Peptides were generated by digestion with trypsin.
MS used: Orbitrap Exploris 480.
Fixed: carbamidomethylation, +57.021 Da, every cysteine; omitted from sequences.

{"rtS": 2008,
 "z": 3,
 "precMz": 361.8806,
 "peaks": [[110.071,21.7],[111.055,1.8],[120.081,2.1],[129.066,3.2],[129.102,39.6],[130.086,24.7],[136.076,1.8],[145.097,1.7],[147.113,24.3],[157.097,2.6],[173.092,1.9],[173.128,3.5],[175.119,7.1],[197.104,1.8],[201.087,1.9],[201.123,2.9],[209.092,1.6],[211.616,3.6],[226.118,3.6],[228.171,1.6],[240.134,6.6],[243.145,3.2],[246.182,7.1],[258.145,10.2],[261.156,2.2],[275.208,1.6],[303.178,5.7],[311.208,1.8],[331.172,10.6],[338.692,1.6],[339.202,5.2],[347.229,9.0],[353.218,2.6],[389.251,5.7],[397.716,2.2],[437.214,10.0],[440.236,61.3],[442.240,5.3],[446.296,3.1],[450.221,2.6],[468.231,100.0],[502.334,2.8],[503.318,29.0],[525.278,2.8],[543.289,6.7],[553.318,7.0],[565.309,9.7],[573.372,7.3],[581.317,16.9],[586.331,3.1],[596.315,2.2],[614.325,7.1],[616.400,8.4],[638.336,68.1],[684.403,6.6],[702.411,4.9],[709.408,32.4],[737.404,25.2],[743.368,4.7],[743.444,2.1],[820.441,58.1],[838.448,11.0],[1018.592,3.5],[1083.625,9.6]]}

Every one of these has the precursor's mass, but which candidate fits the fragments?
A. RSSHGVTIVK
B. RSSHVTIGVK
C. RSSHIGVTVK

Candidate C. Compare the matched b and y ions: 6 for A, 6 for B and 12 for C.

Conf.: almost certain
Fragment assignments: 468.231 -> b4+; 638.336 -> b6+; 440.236 -> a4+; 820.441 -> b8-H2O+; 129.102 -> y1-H2O+; 709.408 -> a7+; 503.318 -> y5+; 737.404 -> b7+; 130.086 -> y1-NH3+; 147.113 -> y1+; 110.071 -> imm. H; 581.317 -> b5+; 838.448 -> b8+; 331.172 -> b3+; 258.145 -> GVT internal; 1083.625 -> parent+; 347.229 -> y3+; 616.400 -> y6+; 246.182 -> y2+; 553.318 -> a5+; 240.134 -> GVT-H2O internal; 303.178 -> a3+; 173.128 -> VT-CO internal; 446.296 -> y4+; 201.123 -> VT internal; 157.097 -> GV internal; 450.221 -> b4-H2O+; 228.171 -> y2-H2O+
Likely co-fragmented peptide: GAGRVETAEAINKK/4 at m/z 361.70, with 129.066 -> b2+; 275.208 -> y2+; 389.251 -> y3+; 502.334 -> y4+; 573.372 -> y5+; 702.411 -> y6+